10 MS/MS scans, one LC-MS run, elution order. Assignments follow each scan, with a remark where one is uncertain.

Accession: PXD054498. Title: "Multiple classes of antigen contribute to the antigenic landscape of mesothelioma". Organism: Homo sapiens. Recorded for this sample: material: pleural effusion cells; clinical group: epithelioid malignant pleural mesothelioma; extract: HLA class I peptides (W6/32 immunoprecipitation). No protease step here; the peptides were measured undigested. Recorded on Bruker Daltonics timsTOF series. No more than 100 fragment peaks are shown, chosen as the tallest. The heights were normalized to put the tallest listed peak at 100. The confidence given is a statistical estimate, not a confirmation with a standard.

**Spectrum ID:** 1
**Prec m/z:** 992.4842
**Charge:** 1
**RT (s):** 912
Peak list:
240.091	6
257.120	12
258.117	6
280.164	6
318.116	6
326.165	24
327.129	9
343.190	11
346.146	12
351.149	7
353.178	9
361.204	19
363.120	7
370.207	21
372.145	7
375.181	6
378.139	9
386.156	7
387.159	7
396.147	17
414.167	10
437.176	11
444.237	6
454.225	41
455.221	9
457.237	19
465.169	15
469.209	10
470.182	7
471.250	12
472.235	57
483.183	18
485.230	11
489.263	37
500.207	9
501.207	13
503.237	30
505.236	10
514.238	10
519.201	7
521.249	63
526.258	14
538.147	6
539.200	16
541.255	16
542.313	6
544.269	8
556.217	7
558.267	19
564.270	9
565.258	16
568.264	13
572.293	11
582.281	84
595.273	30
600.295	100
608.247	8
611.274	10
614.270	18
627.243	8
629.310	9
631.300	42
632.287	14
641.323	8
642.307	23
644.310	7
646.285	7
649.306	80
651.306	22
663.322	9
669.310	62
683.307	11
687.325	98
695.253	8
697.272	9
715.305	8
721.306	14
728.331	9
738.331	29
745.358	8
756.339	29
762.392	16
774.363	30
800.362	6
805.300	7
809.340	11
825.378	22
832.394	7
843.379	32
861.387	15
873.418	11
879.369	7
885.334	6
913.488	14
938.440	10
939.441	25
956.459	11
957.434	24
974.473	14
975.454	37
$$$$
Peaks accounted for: [(521.249, "y5"), (649.306, "y6 +Q"), (762.392, "y7 +I"), (472.235, "b4"), (600.295, "b5 +Q"), (687.325, "b6 +S"), (774.363, "b7 +S"), (861.387, "b8 +S"), (375.181, "y4-H2O"), (503.237, "y5-H2O"), (631.300, "y6-H2O"), (632.287, "y6-NH3"), (745.358, "y7-NH3"), (454.225, "b4-H2O"), (582.281, "b5-H2O"), (669.310, "b6-H2O"), (756.339, "b7-H2O"), (843.379, "b8-H2O"), (444.237, "a4"), (572.293, "a5"), (974.473, "p-H2O"), (975.454, "p-NH3"), (257.120, "internal-QQ"), (343.190, "internal-TIQ"), (370.207, "internal-IQQ"), (457.237, "internal-IQQS"), (471.250, "internal-TIQQ"), (455.221, "b4-H2O isotope")]
Ranking: {"ETIQQSSSL": "99%"}
Elemental formula: C40H69N11O18 | Calculated monoisotopic mass: 991.4822 Da | Mass error: -5.3 ppm | Explained intensity: 53% | Residues the ladder does not order: E1-T2

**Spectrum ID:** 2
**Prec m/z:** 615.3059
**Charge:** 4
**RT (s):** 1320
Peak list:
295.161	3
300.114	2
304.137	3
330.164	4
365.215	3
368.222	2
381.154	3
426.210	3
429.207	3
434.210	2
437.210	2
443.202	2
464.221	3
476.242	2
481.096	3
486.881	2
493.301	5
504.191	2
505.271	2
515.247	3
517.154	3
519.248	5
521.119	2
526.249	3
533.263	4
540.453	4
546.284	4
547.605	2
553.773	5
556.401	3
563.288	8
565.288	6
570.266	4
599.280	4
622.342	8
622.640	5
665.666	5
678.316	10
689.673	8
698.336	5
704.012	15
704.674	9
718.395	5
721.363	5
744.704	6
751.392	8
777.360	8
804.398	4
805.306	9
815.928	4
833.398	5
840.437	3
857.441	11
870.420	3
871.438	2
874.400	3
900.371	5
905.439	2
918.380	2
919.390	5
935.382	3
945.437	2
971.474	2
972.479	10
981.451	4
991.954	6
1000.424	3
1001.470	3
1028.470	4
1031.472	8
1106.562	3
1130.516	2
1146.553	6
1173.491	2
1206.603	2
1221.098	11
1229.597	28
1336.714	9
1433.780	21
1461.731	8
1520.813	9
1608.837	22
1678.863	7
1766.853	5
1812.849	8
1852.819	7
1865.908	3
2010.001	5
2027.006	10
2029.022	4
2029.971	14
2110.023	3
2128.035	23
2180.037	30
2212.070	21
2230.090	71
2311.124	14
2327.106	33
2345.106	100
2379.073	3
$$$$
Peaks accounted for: [(365.215, "y3 +KAF"), (493.301, "y4 +K"), (622.342, "y5 +E"), (751.392, "y6 +E"), (833.398, "y14++"), (1812.849, "y15 +F"), (2230.090, "y19"), (2345.106, "y20 +D"), (330.164, "b3 +IDT"), (526.249, "b14+++"), (2010.001, "y17-H2O"), (2212.070, "y19-H2O"), (1106.562, "y19-H2O++"), (2327.106, "y20-H2O"), (1229.597, "p++")]
Ranking: {"IDTTSKFGHGRFQTMEEKKAF": "99%"}
Elemental formula: C109H168N30O33S | Calculated monoisotopic mass: 2457.2111 Da | Mass error: -6.7 ppm | Explained intensity: 38% | Residues the ladder does not order: T4-K6, G8-T14, K19-F21

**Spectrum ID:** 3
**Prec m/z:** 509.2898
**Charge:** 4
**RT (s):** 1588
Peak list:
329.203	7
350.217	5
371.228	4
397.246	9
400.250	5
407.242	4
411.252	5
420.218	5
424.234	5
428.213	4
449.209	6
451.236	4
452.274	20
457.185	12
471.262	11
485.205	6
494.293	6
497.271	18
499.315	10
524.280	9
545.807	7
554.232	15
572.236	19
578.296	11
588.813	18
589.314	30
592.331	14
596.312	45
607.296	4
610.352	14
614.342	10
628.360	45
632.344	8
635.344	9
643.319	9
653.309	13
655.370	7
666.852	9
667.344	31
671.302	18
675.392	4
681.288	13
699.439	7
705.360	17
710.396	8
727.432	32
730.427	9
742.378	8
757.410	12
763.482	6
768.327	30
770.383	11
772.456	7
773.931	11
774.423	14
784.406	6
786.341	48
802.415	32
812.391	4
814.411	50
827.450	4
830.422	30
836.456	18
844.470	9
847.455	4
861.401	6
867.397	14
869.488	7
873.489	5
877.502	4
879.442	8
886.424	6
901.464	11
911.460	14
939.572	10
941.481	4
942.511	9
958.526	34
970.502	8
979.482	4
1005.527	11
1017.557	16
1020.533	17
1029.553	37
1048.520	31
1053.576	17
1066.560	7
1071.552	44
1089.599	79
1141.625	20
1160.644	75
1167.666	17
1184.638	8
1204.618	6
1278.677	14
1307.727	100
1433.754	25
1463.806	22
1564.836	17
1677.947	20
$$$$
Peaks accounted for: [(397.246, "y3 +HKL"), (494.293, "y4 +P"), (836.456, "y8"), (1089.599, "y10 +PR"), (1160.644, "y11 +A"), (1307.727, "y12 +F"), (1463.806, "y14 +GV"), (1564.836, "y15 +T"), (1677.947, "y16 +L"), (628.360, "b6"), (727.432, "b7 +V"), (400.250, "b11+++"), (592.331, "b17+++"), (635.344, "y6-NH3"), (773.931, "y15-H2O++"), (774.423, "y15-NH3++"), (452.274, "b4-H2O"), (610.352, "b6-H2O"), (710.396, "b7-NH3"), (1278.677, "b12-NH3"), (879.442, "b17-NH3++"), (329.203, "a3"), (699.439, "a7"), (1017.557, "p++"), (371.228, "internal-LTGV"), (596.312, "internal-PRPSTG")]
Ranking: {"LDKLTGVFAPRPSTGPHKL": "99%"}
Elemental formula: C93H152N26O25 | Calculated monoisotopic mass: 2033.1422 Da | Mass error: -5.9 ppm | Explained intensity: 38% | Residues the ladder does not order: L1-K3, P10-R11, P12-G15, K18-L19

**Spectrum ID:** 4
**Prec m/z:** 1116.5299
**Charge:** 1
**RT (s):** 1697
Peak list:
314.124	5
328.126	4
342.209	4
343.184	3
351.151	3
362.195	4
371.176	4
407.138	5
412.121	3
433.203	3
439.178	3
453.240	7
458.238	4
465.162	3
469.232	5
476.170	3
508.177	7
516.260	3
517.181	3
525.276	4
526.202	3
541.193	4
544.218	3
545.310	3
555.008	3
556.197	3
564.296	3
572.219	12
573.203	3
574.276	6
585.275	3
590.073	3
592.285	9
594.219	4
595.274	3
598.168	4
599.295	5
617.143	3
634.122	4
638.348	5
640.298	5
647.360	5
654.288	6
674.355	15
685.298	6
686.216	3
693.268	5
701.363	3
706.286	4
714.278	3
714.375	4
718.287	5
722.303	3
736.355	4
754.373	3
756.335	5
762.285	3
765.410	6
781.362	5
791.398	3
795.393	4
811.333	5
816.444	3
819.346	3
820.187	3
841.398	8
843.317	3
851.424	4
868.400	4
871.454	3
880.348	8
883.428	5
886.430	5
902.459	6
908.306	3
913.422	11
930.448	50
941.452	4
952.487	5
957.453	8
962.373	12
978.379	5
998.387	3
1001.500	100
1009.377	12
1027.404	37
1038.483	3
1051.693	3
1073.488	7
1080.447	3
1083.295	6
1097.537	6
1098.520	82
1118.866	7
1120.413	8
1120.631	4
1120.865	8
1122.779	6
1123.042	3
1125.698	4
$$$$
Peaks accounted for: [(545.310, "y4"), (674.355, "y5 +E"), (1001.500, "y8 +TPE"), (314.124, "b3 +DTP"), (572.219, "b5 +EE"), (685.298, "b6 +I"), (756.335, "b7 +A"), (343.184, "y2-H2O"), (883.428, "y7-NH3"), (544.218, "a5"), (1098.520, "p-H2O"), (469.232, "internal-PEEI")]
Ranking: {"DTPEEIARW": "99%"}
Elemental formula: C49H73N13O17 | Calculated monoisotopic mass: 1115.5247 Da | Mass error: -1.9 ppm | Explained intensity: 34% | Residues the ladder does not order: T2-P3, R8-W9

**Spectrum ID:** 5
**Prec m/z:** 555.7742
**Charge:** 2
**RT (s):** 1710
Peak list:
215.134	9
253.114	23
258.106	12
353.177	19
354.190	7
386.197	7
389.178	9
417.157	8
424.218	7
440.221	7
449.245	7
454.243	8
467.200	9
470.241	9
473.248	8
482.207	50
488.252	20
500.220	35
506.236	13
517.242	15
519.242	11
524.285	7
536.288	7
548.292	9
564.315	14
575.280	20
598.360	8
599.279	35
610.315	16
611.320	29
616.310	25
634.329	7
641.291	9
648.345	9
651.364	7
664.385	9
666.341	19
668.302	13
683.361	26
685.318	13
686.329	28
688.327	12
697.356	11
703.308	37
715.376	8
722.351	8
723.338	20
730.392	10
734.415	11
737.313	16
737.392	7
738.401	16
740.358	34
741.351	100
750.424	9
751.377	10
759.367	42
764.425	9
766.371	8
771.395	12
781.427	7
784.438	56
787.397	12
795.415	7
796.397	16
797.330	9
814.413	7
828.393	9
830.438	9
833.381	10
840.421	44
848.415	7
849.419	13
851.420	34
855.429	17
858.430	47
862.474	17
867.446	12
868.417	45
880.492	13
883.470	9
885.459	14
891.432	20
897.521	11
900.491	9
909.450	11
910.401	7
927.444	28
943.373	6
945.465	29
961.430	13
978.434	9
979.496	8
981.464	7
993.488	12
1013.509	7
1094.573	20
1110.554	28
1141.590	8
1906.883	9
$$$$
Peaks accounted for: [(253.114, "y2 +SF"), (611.320, "y5 +KMV"), (740.358, "y6 +E"), (868.417, "y7 +Q"), (759.367, "b6"), (858.430, "b7 +V"), (945.465, "b8 +S"), (722.351, "y6-H2O"), (723.338, "y6-NH3"), (353.177, "b3-H2O"), (610.315, "b5-H2O"), (741.351, "b6-H2O"), (840.421, "b7-H2O"), (927.444, "b8-H2O"), (215.134, "a2"), (830.438, "a7"), (1110.554, "p"), (386.197, "internal-QEK"), (389.178, "internal-EKM"), (488.252, "internal-EKMV"), (517.242, "internal-QEKM")]
Ranking: {"ELQEKMVSF": "99%"}
Elemental formula: C49H79N11O16S | Calculated monoisotopic mass: 1109.5427 Da | Mass error: -8.0 ppm | Explained intensity: 35% | Residues the ladder does not order: E1-L2, K5-M6

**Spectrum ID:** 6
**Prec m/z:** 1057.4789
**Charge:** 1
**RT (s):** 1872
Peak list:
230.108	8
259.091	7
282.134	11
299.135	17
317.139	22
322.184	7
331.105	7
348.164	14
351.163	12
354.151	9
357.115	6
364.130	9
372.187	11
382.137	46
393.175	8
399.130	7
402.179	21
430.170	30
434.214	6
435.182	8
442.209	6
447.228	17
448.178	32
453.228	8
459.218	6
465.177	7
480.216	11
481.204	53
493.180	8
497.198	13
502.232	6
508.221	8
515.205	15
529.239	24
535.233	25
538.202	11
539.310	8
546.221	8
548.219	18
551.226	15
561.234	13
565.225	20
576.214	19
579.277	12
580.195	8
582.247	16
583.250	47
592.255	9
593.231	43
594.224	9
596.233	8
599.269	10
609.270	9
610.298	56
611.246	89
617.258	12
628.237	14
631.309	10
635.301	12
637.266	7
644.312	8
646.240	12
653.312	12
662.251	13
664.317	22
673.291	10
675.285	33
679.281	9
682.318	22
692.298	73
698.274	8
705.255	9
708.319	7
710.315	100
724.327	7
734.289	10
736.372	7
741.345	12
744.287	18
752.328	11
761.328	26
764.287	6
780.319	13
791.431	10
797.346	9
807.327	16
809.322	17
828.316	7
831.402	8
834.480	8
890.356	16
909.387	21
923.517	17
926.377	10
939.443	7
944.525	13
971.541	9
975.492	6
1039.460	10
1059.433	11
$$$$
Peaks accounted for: [(348.164, "y3 +SEL"), (447.228, "y4 +V"), (610.298, "y5 +Y"), (741.345, "y6 +M"), (230.108, "b2 +TQ"), (317.139, "b3 +S"), (448.178, "b4 +M"), (611.246, "b5 +Y"), (710.315, "b6 +V"), (797.346, "b7 +S"), (926.377, "b8 +E"), (939.443, "y8-NH3"), (430.170, "b4-H2O"), (593.231, "b5-H2O"), (594.224, "b5-NH3"), (692.298, "b6-H2O"), (780.319, "b7-NH3"), (909.387, "b8-NH3"), (583.250, "a5"), (682.318, "a6"), (1039.460, "p-H2O"), (364.130, "internal-SMY-H2O"), (382.137, "internal-SMY"), (481.204, "internal-SMYV")]
Ranking: {"TQSMYVSEL": "99%"}
Elemental formula: C45H72N10O17S | Calculated monoisotopic mass: 1056.4798 Da | Mass error: -7.7 ppm | Explained intensity: 46% | Residues the ladder does not order: T1-Q2

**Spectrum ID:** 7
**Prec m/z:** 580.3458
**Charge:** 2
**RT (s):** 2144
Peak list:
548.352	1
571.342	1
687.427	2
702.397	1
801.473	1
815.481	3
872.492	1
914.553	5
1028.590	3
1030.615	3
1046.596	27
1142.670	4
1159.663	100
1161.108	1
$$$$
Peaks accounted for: [(548.352, "y4"), (1030.615, "y8"), (872.492, "b7"), (1028.590, "b8 +R"), (687.427, "y5-NH3"), (815.481, "y6-NH3"), (914.553, "y7-NH3"), (571.342, "p-H2O++")]
Ranking: {"EVVQRFLRL": "90%"}
Elemental formula: C53H90N16O13 | Calculated monoisotopic mass: 1158.6873 Da | Mass error: -8.9 ppm | Explained intensity: 12% | Residues the ladder does not order: V2-R5, F6-L7

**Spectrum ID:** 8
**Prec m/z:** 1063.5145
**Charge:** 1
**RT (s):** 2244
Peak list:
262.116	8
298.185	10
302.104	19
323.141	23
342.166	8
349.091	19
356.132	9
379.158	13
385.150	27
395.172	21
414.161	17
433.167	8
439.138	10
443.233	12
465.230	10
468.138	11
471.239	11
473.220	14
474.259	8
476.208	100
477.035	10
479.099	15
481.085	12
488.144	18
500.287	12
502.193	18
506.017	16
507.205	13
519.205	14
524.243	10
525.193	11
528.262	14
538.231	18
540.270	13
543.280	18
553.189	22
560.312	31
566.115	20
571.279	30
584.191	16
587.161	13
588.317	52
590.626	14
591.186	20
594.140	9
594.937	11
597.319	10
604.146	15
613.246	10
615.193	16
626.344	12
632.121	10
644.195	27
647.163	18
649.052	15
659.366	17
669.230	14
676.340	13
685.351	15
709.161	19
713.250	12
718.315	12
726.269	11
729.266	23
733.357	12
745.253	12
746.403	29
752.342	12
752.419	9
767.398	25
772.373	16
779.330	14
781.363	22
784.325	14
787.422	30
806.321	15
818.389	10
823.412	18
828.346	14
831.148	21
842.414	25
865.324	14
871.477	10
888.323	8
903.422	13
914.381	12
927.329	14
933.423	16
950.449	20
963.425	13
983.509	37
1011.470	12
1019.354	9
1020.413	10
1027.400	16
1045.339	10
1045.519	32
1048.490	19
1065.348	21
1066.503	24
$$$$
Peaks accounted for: [(379.158, "y3 +SSW"), (476.208, "y4 +P"), (718.315, "y6 +QN"), (474.259, "b4"), (588.317, "b5 +N"), (685.351, "b6 +P"), (772.373, "b7 +S"), (571.279, "b5-NH3"), (842.414, "b8-NH3"), (560.312, "a5"), (1045.519, "p-H2O")]
Ranking: {"FVVQNPSSW": "99%"}
Elemental formula: C50H70N12O14 | Calculated monoisotopic mass: 1062.5134 Da | Mass error: -5.8 ppm | Explained intensity: 20% | Residues the ladder does not order: F1-V3, S8-W9

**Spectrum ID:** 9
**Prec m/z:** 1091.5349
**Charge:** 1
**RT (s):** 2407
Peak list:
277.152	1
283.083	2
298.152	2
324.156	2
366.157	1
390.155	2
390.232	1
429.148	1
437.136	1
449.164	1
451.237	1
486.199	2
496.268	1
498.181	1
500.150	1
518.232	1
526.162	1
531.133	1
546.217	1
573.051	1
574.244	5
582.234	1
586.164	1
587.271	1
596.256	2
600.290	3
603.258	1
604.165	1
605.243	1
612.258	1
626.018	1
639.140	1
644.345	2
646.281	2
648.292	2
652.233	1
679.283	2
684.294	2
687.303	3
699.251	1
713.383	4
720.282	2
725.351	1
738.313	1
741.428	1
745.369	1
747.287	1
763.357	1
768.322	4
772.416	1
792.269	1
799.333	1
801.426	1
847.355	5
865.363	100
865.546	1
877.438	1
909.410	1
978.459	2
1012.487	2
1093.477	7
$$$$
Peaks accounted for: [(768.322, "y6"), (865.363, "y7 +P"), (978.459, "y8 +L"), (713.383, "b6"), (847.355, "y7-H2O"), (324.156, "internal-PPE"), (574.244, "internal-PPEYS")]
Ranking: {"ILPPEYSSW": "90%"}
Elemental formula: C53H74N10O15 | Calculated monoisotopic mass: 1090.5335 Da | Mass error: -5.4 ppm | Explained intensity: 59% | Residues the ladder does not order: P4-Y6, S7-W9

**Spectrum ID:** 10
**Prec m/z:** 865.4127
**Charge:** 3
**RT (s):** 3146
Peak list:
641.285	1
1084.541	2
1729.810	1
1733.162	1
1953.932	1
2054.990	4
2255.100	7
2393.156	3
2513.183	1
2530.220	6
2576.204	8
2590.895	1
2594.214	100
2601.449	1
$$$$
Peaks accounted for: [(1953.932, "y17"), (2054.990, "y18 +T"), (1084.541, "y19++ +L"), (2255.100, "y20 +S"), (641.285, "b6"), (2594.214, "p")]
Ranking: {"DSHSLTTNIM(ox)EILRGDFSSANNR": "60%"}